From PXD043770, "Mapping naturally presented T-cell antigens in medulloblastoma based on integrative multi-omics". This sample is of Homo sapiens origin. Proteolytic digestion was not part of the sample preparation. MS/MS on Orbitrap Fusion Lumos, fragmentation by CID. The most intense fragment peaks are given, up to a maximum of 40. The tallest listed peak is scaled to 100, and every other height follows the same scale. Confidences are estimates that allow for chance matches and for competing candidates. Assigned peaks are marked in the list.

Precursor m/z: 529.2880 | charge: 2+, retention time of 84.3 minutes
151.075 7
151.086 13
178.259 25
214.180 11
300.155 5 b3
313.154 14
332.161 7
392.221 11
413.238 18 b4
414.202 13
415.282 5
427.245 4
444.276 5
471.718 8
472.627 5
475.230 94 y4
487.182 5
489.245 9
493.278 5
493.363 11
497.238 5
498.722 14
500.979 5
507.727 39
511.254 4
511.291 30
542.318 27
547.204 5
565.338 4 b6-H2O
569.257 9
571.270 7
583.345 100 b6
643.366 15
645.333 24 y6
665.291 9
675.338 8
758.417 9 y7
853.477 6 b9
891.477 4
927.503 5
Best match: GEIIGLGNVW - probable
Modified residues: none
Molecular formula: C49H76N12O14
Order not fixed by the main ion series: G1-I3, G5-L6, G7-V9
Another precursor seems to contribute: IETVVTTFF, 2+, precursor 528.78. Ions: y2 313.154 | y3 414.202 | b5 542.318 | b6 643.366 | b8 891.477